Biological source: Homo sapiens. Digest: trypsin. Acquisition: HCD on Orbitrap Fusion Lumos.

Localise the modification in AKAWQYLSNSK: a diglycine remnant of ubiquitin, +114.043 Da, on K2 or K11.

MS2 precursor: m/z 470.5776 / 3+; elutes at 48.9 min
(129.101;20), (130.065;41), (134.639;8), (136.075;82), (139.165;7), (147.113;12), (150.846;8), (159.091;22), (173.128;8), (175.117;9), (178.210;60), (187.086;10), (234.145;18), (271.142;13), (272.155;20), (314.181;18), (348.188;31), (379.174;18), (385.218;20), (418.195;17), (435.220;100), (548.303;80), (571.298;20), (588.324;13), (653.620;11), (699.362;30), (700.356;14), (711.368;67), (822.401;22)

The site is K2: AK(gg)AWQYLSNSK. The ion evidence from y4 at 435.220, y5 at 548.303 and y6 at 711.368 matches a modified K2 and not a modification on K11.

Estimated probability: 0.99
Identified fragments:
y1-H2O 129.10
imm(Y) 136.08
y1 147.11
imm(W) 159.09
y2 234.15
b2 314.18
y3 348.19
b3 385.22
y4-NH3 418.20
y4 435.22
y5 548.30
b4 571.30
b5 699.36
y6 711.37
y7-NH3 822.40